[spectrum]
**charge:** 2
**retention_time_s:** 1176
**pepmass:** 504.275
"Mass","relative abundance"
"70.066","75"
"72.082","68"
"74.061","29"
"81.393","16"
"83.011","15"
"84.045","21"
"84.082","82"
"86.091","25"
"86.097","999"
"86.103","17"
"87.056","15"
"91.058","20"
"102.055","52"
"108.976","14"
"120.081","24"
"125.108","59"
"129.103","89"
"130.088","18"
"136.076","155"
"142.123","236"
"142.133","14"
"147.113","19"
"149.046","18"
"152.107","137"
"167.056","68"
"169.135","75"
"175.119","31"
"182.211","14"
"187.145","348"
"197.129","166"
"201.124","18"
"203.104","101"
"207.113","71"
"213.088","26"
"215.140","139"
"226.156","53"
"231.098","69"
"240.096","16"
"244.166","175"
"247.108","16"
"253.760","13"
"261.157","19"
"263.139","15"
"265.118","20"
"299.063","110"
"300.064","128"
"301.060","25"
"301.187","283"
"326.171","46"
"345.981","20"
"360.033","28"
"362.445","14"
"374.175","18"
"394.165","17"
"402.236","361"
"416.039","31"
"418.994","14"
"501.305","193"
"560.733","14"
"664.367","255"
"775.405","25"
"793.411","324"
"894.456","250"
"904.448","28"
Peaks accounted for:
147.113  y1
244.166  y2
301.187  y3
402.236  y4
501.305  y5
664.367  y6
793.411  y7
894.456  y8
215.140  b2
129.103  y1-H2O
130.088  y1-NH3
226.156  y2-H2O
775.405  y7-H2O
197.129  b2-H2O
326.171  b3-H2O
187.145  a2
201.124  VT internal
203.104  TE-CO internal
213.088  TE-H2O internal
231.098  TE internal
263.139  YV internal
394.165  TEY internal
70.066  immonium P
72.082  immonium V
74.061  immonium T
84.045  immonium E-H2O
84.082  immonium K-NH3
86.097  immonium L/I
102.055  immonium E
136.076  immonium Y
Peptide matches: {"LTEYVTGPK": 0.99}
Modifications: none
Theoretical neutral mass: 1006.5335 Da
Bond coverage: 8 of 8
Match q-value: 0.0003
From protein: CENP-V/GFA domain-containing protein (SMACR_01804, A0A8S9A3H4)
Protein positions: 77-85
Taxon: Sordaria macrospora
Order not fixed by the main ion series: none

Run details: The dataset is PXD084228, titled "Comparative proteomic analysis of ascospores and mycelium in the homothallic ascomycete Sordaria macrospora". Species sampled: Sordaria macrospora. Sample details: genotype: wild type; medium: SWG medium. Digestion protease: trypsin. For these measurements the instrument was Q Exactive HF and fragmentation was done by HCD.